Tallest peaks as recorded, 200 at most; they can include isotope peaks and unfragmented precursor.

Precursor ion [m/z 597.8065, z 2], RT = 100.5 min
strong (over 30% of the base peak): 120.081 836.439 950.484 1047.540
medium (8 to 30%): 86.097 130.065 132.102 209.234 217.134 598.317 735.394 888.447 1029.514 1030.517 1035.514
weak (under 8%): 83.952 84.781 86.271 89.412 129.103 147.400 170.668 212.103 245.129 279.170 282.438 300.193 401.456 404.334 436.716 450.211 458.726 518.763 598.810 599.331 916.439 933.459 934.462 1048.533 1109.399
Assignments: 132.102 (y1 +L); 279.170 (y2 +F); 735.394 (y5 +NRW); 836.439 (y6 +T); 950.484 (y7 +N); 1047.540 (y8 +P); 245.129 (b2 +FP); 916.439 (b7); 458.726 (b7 2+); 933.459 (y7-NH3); 450.211 (b7-NH3 2+); 217.134 (a2); 888.447 (a7); 212.103 (internal PN); 86.097 (immonium L/I); 120.081 (immonium F); 934.462 (y7-NH3 isotope)
Match: FPNTNRWFL [near certain]
Modified residues: none | Calculated monoisotopic mass: 1193.5982 Da | Mass error: +0.2 ppm | Matched intensity: 74% | Bonds covered: 6 of 8 | From protein: Elongation factor 1-gamma (EEF1G, P26641) | Location: 184-192 | Precursor neutral mass: 1193.598 Da

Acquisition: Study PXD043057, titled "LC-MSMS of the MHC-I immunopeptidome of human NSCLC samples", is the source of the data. Organism of origin: Homo sapiens. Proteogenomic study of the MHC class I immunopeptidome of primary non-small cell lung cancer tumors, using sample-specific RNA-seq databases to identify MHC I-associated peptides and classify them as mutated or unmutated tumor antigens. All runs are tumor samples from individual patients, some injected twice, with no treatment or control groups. The spectra come from peptides that were not subjected to protease digestion. The data come from orbitrap.